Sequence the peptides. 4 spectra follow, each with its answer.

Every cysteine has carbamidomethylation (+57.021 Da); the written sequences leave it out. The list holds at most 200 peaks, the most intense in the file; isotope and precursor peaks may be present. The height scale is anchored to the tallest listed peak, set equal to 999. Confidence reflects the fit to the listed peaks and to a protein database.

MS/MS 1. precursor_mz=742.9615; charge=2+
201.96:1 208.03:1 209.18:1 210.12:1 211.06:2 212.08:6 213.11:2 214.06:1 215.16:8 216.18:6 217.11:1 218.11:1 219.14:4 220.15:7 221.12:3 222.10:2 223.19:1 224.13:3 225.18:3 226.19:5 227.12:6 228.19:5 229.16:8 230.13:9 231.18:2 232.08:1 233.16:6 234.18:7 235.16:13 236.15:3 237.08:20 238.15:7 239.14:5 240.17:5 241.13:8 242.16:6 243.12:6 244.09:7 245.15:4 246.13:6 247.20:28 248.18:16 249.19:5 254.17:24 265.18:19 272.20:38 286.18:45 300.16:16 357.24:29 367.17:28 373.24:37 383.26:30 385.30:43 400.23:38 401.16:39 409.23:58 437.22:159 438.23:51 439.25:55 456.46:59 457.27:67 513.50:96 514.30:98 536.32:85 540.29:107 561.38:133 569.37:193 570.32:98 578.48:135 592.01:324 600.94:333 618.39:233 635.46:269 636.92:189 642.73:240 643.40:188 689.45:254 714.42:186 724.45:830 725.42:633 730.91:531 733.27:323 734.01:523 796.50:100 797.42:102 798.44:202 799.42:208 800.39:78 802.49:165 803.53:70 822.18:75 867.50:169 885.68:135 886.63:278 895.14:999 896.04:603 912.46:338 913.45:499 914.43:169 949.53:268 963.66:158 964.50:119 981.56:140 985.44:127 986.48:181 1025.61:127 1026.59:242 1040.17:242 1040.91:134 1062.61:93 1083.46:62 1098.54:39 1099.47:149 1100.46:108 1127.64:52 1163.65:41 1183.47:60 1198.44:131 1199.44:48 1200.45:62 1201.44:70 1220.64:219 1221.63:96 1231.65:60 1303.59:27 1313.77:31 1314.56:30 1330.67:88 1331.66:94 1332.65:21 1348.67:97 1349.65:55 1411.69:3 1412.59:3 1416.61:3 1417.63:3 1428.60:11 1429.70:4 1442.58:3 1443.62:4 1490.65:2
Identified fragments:
- 247.20: b2-18
- 254.17: y2
- 367.17: y3
- 536.32: b5
- 561.38: y5
- 618.39: y6
- 689.45: y7
- 734.01: precursor-18^2+
- 796.50: b7
- 802.49: y8
- 803.53: y8 isotope
- 867.50: b8
- 949.53: y9
- 1062.61: y10
- 1163.65: y11
- 1220.64: y12
- 1221.63: y12 isotope
- 1231.65: b12
- 1313.77: b13-17
- 1330.67: b13
- 1331.66: y13-17
- 1332.65: y13-17 isotope
- 1348.67: y13
- 1349.65: y13 isotope
Best candidate: K[Label:13C(6)15N(2)]QGTIFLAGPPLVK[Label:13C(6)15N(2)]
Confidence: very strong

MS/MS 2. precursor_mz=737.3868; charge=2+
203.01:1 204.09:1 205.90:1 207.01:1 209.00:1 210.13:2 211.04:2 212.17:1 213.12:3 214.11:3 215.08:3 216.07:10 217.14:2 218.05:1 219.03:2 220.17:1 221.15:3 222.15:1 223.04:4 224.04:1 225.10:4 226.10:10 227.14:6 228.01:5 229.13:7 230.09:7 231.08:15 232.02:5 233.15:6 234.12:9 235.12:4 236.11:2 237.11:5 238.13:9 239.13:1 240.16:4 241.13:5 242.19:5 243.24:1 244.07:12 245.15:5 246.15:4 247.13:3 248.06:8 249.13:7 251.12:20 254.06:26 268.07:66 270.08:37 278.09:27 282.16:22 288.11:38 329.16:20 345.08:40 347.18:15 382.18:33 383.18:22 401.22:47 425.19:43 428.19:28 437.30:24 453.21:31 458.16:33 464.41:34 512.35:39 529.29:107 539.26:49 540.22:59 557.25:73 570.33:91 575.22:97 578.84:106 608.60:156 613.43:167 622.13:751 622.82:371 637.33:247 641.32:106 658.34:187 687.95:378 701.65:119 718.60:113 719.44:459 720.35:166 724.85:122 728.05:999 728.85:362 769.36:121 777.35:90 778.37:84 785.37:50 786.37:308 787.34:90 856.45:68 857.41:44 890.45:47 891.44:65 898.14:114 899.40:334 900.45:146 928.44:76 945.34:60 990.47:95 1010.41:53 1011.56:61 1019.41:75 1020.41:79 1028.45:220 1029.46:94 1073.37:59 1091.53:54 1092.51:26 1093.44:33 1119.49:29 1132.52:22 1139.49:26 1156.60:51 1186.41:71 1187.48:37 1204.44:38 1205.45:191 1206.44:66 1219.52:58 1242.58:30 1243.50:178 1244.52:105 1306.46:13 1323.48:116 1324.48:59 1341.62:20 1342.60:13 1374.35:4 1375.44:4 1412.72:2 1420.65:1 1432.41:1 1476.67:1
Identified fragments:
- 270.08: y2-18
- 288.11: y2
- 401.22: y3
- 428.19: b4-18
- 529.29: y4
- 557.25: b5-18
- 575.22: b5
- 578.84: y9^2+
- 613.43: y10-18^2+
- 622.13: y10^2+
- 641.32: y5-17
- 658.34: y5
- 687.95: y11^2+
- 728.05: precursor-18^2+
- 769.36: y6-17
- 786.37: y6
- 787.34: y6 isotope
- 899.40: y7
- 900.45: y7 isotope
- 928.44: b8-17
- 945.34: b8
- 1010.41: y8-18
- 1028.45: y8
- 1029.46: y8 isotope
- 1073.37: b9
- 1139.49: y9-17
- 1156.60: y9
- 1186.41: b10
- 1187.48: b10 isotope
- 1243.50: y10
- 1244.52: y10 isotope
- 1323.48: b11
- 1324.48: b11 isotope
Best candidate: VMSQEIQEQLHK[Label:2H(4)]
Confidence: very strong

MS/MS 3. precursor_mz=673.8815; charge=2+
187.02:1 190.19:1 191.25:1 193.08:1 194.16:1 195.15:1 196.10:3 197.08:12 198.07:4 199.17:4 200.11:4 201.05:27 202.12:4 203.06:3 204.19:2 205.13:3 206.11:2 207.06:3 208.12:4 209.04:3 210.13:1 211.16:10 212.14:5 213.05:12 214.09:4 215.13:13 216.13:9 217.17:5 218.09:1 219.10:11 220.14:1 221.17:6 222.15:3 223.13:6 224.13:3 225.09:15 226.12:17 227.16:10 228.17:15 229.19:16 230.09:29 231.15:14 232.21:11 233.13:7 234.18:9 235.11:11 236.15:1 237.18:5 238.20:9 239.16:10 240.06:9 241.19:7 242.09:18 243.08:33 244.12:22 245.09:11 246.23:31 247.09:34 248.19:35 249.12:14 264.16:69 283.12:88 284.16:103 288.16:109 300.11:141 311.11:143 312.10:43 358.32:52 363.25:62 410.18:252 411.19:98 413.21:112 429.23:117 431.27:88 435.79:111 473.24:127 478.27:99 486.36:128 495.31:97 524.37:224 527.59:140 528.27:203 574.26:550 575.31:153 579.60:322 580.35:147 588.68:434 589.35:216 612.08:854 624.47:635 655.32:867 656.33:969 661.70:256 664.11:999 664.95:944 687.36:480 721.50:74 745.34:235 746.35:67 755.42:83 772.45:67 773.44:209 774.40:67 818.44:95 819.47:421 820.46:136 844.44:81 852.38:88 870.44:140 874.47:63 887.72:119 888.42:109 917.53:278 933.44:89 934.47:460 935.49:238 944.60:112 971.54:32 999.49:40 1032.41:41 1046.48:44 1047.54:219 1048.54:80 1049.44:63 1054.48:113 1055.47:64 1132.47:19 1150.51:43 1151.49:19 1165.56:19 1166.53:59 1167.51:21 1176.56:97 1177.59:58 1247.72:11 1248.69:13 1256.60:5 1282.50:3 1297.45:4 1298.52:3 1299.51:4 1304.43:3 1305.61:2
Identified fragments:
- 283.12: b3-17
- 300.11: b3
- 410.18: y6^2+
- 413.21: b4
- 473.24: y3
- 524.37: y8^2+
- 528.27: b5
- 574.26: y4
- 575.31: y4 isotope
- 588.68: y9^2+
- 624.47: y10^2+
- 687.36: y5
- 755.42: b7-18
- 773.44: b7
- 774.40: b7 isotope
- 819.47: y6
- 820.46: y6 isotope
- 874.47: b8
- 917.53: y7-17
- 934.47: y7
- 935.49: y7 isotope
- 1047.54: y8
- 1048.54: y8 isotope
- 1166.53: b10
- 1167.51: b10 isotope
- 1176.56: y9
- 1177.59: y9 isotope
Best candidate: VAELDK[Label:2H(4)]ITYER[Label:13C(6)]
Confidence: very strong

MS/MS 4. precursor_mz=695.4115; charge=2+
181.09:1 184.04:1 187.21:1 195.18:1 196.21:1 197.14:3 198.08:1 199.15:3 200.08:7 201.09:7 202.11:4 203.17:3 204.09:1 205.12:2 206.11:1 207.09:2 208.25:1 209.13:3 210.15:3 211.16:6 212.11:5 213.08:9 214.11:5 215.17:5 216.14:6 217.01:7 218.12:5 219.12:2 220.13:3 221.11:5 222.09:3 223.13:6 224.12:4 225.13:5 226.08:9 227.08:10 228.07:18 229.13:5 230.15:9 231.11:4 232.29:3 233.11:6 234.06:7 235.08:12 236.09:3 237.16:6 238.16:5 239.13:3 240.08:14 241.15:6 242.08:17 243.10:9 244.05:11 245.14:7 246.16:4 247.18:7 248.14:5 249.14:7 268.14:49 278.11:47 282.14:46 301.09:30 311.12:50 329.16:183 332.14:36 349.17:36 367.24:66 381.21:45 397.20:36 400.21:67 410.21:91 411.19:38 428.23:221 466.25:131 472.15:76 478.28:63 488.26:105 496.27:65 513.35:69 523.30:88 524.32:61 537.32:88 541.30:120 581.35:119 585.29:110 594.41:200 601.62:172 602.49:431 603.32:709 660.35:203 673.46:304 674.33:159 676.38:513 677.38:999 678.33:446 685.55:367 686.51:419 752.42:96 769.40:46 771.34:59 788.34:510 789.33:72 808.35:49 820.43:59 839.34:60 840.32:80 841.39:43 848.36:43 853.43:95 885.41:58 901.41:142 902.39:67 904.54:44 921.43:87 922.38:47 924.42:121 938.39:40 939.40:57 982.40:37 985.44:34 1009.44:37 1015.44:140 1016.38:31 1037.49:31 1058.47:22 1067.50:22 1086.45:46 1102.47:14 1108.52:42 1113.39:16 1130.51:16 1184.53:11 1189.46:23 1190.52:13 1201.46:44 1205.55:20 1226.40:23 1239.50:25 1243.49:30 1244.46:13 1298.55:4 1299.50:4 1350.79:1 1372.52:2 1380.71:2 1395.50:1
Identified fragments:
- 381.21: y3
- 466.25: b5
- 537.32: b6
- 581.35: y5
- 594.41: y12-18^2+
- 603.32: y12^2+
- 677.38: b8-18 or y6-18
- 686.51: precursor-18^2+
- 752.42: y7
- 853.43: y8
- 924.42: y9
- 1009.44: b11
- 1037.49: y10
- 1205.55: y12
- 1239.50: b13
Best candidate: LAPALATGNTVVMK[Label:2H(4)]
Confidence: strong

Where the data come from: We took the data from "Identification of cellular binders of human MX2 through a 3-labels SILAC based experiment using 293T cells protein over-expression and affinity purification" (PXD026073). The sample was sourced from Homo sapiens. Peptides were produced with trypsin as the protease. Spectra from LTQ Orbitrap Velos. The fragment scans are low resolution (about ±0.5 m/z).